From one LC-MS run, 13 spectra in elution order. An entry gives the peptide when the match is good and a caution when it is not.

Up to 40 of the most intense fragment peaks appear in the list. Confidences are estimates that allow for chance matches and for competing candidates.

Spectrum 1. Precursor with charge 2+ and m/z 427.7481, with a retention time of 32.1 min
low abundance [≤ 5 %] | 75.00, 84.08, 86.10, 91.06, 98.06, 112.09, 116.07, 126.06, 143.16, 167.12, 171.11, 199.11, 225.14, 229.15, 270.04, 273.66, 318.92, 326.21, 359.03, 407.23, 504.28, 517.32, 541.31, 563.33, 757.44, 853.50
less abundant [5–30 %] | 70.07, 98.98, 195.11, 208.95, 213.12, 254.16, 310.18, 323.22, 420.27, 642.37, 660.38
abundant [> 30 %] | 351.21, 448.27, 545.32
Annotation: [(70.07, "Imm-P"), (112.09, "Imm-R-NH3"), (167.12, "a2"), (195.11, "b2"), (254.16, "y2-H2O"), (351.21, "y3-H2O"), (448.27, "y4-H2O"), (563.33, "y5"), (660.38, "y6"), (757.44, "y7")]
Assignment: PPPPPPPR
Reliability: likely, 70%

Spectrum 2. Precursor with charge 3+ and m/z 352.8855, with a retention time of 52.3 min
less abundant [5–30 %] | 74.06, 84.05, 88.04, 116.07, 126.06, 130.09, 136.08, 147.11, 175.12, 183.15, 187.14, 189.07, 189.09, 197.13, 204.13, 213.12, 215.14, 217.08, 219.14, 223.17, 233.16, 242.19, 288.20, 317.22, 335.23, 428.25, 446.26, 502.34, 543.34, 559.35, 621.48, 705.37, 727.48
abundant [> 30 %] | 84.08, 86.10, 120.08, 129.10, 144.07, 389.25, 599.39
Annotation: [(74.06, "Imm-T"), (84.08, "Imm-K-NH3"), (86.10, "Imm-L/I"), (88.04, "a1"), (175.12, "y1"), (187.14, "int TL-CO"), (189.09, "a2"), (197.13, "int TL-H2O"), (215.14, "int TL"), (217.08, "b2"), (242.19, "int LK"), (288.20, "y2"), (389.25, "y3"), (502.34, "y4"), (599.39, "y5"), (727.48, "y6")]
Assignment: DTLKPITIR
Reliability: near certain, 99%
Modifications: none; Calculated mass: 1055.6339 Da; Share of listed intensity explained: 55%; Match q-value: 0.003; Residues the ladder does not order: D1-T2

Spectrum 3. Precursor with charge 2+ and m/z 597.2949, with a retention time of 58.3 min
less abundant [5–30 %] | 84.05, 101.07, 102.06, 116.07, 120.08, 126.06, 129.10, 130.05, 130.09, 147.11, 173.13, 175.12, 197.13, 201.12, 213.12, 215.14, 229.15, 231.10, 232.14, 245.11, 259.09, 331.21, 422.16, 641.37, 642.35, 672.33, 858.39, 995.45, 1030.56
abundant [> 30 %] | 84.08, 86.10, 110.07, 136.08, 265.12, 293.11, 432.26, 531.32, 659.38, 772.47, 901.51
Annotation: [(86.10, "Imm-L/I"), (110.07, "Imm-H"), (175.12, "y1"), (232.14, "y2"), (672.33, "y6"), (858.39, "y8"), (995.45, "y9")]
Assignment: VVHADPDDLGR
Reliability: toss-up, 60%

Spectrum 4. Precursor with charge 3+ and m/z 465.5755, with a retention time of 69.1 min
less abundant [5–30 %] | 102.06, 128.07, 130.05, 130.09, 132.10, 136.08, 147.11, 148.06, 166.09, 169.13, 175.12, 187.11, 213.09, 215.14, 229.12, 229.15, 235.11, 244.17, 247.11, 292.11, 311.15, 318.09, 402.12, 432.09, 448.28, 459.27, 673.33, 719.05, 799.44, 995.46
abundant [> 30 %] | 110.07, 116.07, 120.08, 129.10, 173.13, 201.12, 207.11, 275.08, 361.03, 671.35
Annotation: [(110.07, "Imm-H"), (173.13, "a2"), (175.12, "y1"), (201.12, "b2"), (995.46, "y9")]
Assignment: SLVVHADPDDLGR via the M+1 peak
Reliability: long shot, 25%

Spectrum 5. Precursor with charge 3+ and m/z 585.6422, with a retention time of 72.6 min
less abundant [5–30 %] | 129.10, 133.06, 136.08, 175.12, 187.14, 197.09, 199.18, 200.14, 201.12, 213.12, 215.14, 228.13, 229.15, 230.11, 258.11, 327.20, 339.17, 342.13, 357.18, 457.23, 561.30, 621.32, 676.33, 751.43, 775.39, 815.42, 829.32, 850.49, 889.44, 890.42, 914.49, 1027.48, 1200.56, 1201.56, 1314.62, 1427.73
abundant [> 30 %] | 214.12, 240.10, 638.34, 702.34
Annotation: [(175.12, "y1"), (197.09, "b2-NH3"), (214.12, "b2"), (327.20, "b3"), (561.30, "y5"), (676.33, "y6"), (775.39, "y7"), (890.42, "y8"), (1027.48, "y9"), (1314.62, "y12")]
Assignment: VNILLSSHDVN[+0.9840]GLSER via the M+1 peak
Reliability: likely, 80%

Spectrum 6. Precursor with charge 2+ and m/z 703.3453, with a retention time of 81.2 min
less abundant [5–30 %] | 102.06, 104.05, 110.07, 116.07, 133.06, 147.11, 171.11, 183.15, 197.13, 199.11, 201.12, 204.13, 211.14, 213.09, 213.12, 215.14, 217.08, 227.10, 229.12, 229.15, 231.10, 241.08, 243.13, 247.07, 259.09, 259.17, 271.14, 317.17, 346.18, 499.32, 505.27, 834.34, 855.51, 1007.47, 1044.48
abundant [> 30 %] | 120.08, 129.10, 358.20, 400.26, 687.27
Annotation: [(104.05, "Imm-M"), (129.10, "y1-H2O"), (147.11, "y1"), (204.13, "y2"), (247.07, "b2"), (400.26, "y4"), (499.32, "y5"), (855.51, "y8")]
Assignment: MDTDSGLWVPVGK via the M+1 peak
Reliability: near certain, 99%
Modifications: none; Calculated mass: 1403.6755 Da; Share of listed intensity explained: 27%; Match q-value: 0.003; Residues the ladder does not order: M1-D2, T3-S5, G6-W8, P10-V11

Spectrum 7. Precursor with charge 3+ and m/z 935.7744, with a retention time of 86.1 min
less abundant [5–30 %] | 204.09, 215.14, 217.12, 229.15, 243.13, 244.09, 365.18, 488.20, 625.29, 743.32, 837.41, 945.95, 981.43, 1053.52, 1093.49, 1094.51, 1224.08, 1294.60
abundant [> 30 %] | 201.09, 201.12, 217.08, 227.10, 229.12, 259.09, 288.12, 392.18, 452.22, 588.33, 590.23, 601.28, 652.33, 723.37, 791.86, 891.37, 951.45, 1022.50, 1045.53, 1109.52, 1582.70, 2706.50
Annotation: [(201.09, "int AE"), (201.12, "y2-NH3"), (215.14, "int EL-CO"), (217.08, "int DT"), (243.13, "int EL"), (288.12, "b3"), (365.18, "y3"), (452.22, "y4"), (488.20, "b5"), (588.33, "y6-CH4SO"), (601.28, "b6"), (625.29, "b12-H2O²⁺"), (652.33, "y6"), (723.37, "y7"), (791.86, "b15²⁺"), (837.41, "y8"), (951.45, "y9"), (1022.50, "y10"), (1045.53, "y11-CH4SO"), (1093.49, "y21-H2O²⁺"), (1109.52, "y11"), (1582.70, "b15")]
Assignment: SAEAELAELHDTAN[+0.9840]ELSANNASLSM[+15.9949]AK via the M+1 peak
Reliability: toss-up, 50%
Not ruled out: SAEAELAELHDTANELSANNASLSM[+15.9949]AK via the M+2 peak, toss-up, 40%

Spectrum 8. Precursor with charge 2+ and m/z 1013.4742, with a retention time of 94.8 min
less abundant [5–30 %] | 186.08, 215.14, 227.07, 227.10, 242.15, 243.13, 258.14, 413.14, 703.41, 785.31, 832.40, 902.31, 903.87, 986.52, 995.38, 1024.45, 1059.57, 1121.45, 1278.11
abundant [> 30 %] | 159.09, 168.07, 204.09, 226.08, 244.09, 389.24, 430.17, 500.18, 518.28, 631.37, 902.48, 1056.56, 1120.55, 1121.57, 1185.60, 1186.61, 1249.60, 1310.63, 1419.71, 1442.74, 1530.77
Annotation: [(159.09, "Imm-W"), (215.14, "int LE-CO"), (226.08, "b2-H2O"), (227.07, "b2-NH3"), (243.13, "int LE"), (244.09, "b2"), (258.14, "y2-H2O"), (389.24, "y3"), (413.14, "b3-NH3"), (430.17, "b3"), (500.18, "b4-NH3"), (518.28, "y4"), (631.37, "y5"), (902.48, "y8"), (1056.56, "y10-CH4SO"), (1120.55, "y10"), (1121.45, "b10"), (1185.60, "y11-CH4SO"), (1186.61, "y11-CH4SO M+1"), (1249.60, "y11"), (1419.71, "y13"), (1442.74, "y14-CH4SO")]
Assignment: QDWSSGLEAM[+15.9949]EAALELEK via the M+3 peak
Reliability: near certain, 99%
Modifications: oxidation on M10; Calculated mass: 2021.9252 Da; Share of listed intensity explained: 66%; Residues the ladder does not order: Q1-D2, G6-L7, A9-M10, E11-A13, L16-K18

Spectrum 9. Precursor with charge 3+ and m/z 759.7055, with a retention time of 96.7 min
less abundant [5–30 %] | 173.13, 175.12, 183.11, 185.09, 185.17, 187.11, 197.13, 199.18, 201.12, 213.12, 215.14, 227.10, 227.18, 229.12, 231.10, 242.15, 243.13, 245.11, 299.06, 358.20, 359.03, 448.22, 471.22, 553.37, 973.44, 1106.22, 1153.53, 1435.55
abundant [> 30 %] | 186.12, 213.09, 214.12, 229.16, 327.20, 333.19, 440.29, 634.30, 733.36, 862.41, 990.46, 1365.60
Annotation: [(175.12, "y1"), (185.09, "int DP-CO"), (186.12, "a2"), (199.18, "int II-CO"), (201.12, "int EV-CO"), (213.09, "int DP"), (214.12, "b2"), (227.18, "int II"), (229.12, "int EV"), (242.15, "int IQ"), (327.20, "b3"), (333.19, "y3"), (440.29, "b4"), (448.22, "y4"), (471.22, "int IQND"), (553.37, "b5"), (634.30, "y5"), (733.36, "y6"), (862.41, "y7"), (973.44, "y8-NH3"), (990.46, "y8"), (1153.53, "y9"), (1365.60, "y11")]
Assignment: NVIIIQNDPDYQEVWDSAR via the M+2 peak
Reliability: near certain, 98%
Modifications: none; Calculated mass: 2274.0917 Da; Share of listed intensity explained: 74%; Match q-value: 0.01; Residues the ladder does not order: N1-V2, Q6-D8, P9-D10, S17-A18

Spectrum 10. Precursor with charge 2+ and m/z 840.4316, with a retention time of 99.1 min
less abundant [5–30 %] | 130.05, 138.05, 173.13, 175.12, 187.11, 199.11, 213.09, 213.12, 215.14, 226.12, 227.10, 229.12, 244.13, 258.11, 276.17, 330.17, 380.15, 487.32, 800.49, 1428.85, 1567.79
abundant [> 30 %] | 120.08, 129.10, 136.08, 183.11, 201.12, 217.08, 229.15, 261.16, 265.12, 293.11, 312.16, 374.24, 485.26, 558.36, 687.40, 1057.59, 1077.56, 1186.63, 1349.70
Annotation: [(129.10, "y1-H2O"), (136.08, "Imm-Y"), (173.13, "a2"), (183.11, "b2-H2O"), (201.12, "b2"), (217.08, "int SE"), (244.13, "y2-NH3"), (258.11, "int EQ"), (261.16, "y2"), (265.12, "int EY-CO"), (293.11, "int EY"), (312.16, "b3-H2O"), (330.17, "b3"), (374.24, "y3"), (380.15, "int SEY"), (487.32, "y4"), (558.36, "y5"), (687.40, "y6"), (800.49, "y7"), (1057.59, "y9"), (1186.63, "y10"), (1349.70, "y11")]
Assignment: ISEYEEQLEALLNK via the M+1 peak
Reliability: near certain, 99%
Modifications: none; Calculated mass: 1677.8461 Da; Share of listed intensity explained: 64%; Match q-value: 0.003; Residues the ladder does not order: I1-S2, E6-Q7, N13-K14

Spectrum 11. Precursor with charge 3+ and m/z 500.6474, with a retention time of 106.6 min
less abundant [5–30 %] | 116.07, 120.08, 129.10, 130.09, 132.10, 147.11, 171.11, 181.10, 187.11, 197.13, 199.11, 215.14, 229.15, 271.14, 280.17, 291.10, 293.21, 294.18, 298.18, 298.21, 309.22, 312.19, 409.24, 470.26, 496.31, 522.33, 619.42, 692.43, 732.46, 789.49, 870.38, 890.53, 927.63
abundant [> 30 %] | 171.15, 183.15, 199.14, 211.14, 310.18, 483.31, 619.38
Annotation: [(129.10, "y1-H2O"), (130.09, "y1-NH3"), (147.11, "y1"), (171.15, "a2"), (199.14, "b2"), (280.17, "int VPT-H2O"), (294.18, "int PTI-H2O"), (298.18, "int VPT"), (298.21, "b3"), (310.18, "y2"), (312.19, "int PTI"), (496.31, "b5"), (890.53, "y8")]
Assignment: VVVPTISGIPLIYK via the M+1 peak
Reliability: very likely, 90%
Modifications: none; Calculated mass: 1497.9171 Da; Share of listed intensity explained: 32%; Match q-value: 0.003; Residues the ladder does not order: P4-T5, S7-I12

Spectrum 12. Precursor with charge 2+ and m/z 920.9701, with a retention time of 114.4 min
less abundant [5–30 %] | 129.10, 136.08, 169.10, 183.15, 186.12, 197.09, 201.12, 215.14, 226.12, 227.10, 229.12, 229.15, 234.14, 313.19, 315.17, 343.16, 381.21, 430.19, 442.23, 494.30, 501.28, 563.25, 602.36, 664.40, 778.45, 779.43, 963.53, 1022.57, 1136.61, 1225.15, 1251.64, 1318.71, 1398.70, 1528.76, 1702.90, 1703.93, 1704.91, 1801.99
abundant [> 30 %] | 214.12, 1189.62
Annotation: [(129.10, "y1-H2O"), (186.12, "a2"), (197.09, "b2-NH3"), (201.12, "int VE-CO"), (214.12, "b2"), (229.12, "int VE"), (234.14, "y2"), (313.19, "b3"), (343.16, "int NVE"), (381.21, "y3"), (442.23, "b4"), (494.30, "y4"), (664.40, "y6"), (778.45, "y7"), (1022.57, "y9"), (1136.61, "y10"), (1251.64, "y11"), (1398.70, "y12")]
Assignment: VNVEFDNPFNGIIFSK via the M+1 peak
Reliability: near certain, 99%
Modifications: none; Calculated mass: 1838.9203 Da; Share of listed intensity explained: 51%; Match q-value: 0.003; Residues the ladder does not order: V1-N2, P8-F9, G11-I12, S15-K16

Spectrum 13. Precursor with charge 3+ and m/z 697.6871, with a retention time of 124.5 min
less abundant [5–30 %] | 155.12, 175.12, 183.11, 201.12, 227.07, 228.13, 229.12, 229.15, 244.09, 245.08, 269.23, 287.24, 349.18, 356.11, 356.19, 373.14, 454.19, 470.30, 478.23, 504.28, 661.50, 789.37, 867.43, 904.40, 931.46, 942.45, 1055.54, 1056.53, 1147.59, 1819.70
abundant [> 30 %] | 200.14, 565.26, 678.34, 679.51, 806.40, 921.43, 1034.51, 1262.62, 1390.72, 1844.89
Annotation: [(175.12, "y1"), (183.11, "int LS-H2O"), (200.14, "a2"), (201.12, "int LS"), (227.07, "int DE-H2O"), (228.13, "b2"), (229.12, "int EV"), (244.09, "int QD"), (245.08, "int DE"), (349.18, "y3"), (356.19, "b3"), (373.14, "int QDE"), (454.19, "b4-NH3"), (470.30, "int KDLL"), (478.23, "y4"), (565.26, "y5"), (678.34, "y6"), (789.37, "y7-NH3"), (806.40, "y7"), (867.43, "y15²⁺"), (904.40, "y8-NH3"), (921.43, "y8"), (931.46, "y16²⁺"), (942.45, "b8"), (1034.51, "y9"), (1055.54, "b9"), (1147.59, "y10"), (1262.62, "y11"), (1390.72, "y12"), (1844.89, "y16-NH3")]
Assignment: NLQDEVKDLLDQLSESSR via the M+2 peak
Reliability: near certain, 99%
Modifications: none; Calculated mass: 2088.0335 Da; Share of listed intensity explained: 79%; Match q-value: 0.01; Residues the ladder does not order: N1-L2, D4-V6

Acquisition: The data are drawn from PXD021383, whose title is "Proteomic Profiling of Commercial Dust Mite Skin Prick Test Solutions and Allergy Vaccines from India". Recorded for this sample: extract: tryptic digest. For digestion, trypsin was used. MS instrument: Q Exactive.